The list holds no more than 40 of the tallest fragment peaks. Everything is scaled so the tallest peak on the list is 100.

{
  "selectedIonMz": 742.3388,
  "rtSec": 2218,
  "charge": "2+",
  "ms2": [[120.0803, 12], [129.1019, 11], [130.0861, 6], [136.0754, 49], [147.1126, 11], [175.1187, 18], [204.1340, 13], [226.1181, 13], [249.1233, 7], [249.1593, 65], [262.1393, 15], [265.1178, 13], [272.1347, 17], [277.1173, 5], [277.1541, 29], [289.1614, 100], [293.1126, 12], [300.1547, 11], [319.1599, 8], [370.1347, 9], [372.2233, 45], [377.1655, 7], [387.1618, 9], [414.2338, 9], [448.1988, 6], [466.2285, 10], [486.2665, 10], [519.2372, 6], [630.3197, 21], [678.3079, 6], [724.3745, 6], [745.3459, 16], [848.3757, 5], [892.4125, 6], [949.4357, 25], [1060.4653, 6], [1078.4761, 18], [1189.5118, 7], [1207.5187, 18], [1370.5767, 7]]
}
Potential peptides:
1. IYEEGFDGSNPQK 0.99
Formula: C65H94N16O24 | Mass error: +0.2 ppm | Backbone bonds with an ion: 10 of 12 | Protein match: Elongator complex protein 4 (ELP4, Q96EB1) | Location: 235-247 | Order taken from the database: G8-S9, P11-Q12
Interpreted peaks: {"147.1126": "y1", "372.2233": "y3", "486.2665": "y4", "630.3197": "y6", "745.3459": "y7", "892.4125": "y8", "949.4357": "y9", "1078.4761": "y10", "1207.5187": "y11", "1370.5767": "y12", "277.1541": "b2", "129.1019": "y1-H2O", "130.0861": "y1-NH3", "1060.4653": "y10-H2O", "1189.5118": "y11-H2O", "249.1593": "a2", "226.1181": "int PQ", "265.1178": "int YE-CO", "293.1126": "int YE", "120.0803": "imm(F)", "136.0754": "imm(Y)"}

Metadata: The specimen is from Homo sapiens. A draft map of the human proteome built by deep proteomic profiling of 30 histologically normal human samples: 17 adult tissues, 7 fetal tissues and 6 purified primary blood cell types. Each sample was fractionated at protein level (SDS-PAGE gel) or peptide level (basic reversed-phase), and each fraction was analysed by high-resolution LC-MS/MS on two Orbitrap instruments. Recorded for this sample: clinical group: histologically normal; time: adult; material: B cells; extract: basic reversed-phase peptide fractionation; method: basic reversed-phase fractionation, LTQ Orbitrap Elite; fraction: 21. Precursors were fragmented using HCD.